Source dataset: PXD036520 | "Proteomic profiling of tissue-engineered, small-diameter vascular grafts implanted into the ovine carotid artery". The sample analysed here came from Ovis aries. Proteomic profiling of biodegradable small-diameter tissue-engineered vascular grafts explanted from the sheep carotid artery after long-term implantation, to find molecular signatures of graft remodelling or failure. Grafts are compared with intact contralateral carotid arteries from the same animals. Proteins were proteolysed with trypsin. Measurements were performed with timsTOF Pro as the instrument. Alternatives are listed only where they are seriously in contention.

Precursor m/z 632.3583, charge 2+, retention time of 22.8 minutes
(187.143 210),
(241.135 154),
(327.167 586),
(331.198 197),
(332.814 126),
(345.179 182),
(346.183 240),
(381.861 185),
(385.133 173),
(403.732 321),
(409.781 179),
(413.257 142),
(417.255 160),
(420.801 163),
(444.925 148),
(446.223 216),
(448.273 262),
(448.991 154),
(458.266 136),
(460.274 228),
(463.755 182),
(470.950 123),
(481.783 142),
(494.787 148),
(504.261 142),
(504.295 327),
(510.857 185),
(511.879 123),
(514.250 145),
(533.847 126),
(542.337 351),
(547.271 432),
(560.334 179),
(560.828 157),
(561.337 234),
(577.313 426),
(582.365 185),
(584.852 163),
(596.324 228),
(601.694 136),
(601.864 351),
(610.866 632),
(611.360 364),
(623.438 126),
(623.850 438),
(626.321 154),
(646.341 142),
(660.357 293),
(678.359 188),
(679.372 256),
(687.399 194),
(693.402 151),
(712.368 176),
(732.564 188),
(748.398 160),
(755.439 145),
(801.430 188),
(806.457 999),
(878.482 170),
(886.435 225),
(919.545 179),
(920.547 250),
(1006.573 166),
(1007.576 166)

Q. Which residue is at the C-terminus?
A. Lysine (K).

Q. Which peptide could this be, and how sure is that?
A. [+43.0058]-TLSIKTESTLK - highly likely

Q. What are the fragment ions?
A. 806.457 = y(7), 327.167 = b(3)-H2O, 623.850 = precursor-NH3(2+), 577.313 = y(5), 403.732 = y(7)(2+), 660.357 = y(6)-H2O, 448.273 = y(4), 460.274 = y(8)(2+), 886.435 = b(8)-NH3, 446.223 = int(KTES), 687.399 = b(6), 678.359 = y(6), 345.179 = b(3), 560.334 = y(10)(2+), 919.545 = y(8), 1006.573 = y(9), 1007.576 = y(9) isotope, 494.787 = y(9)-H2O(2+), 458.266 = b(4)

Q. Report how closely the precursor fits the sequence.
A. The computed m/z is 632.3614; the error is therefore -4.9 ppm.

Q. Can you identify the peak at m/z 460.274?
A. m/z 460.274 is assigned as y(8)(2+), that is, the last 8 residues (IKTESTLK), charge 2+.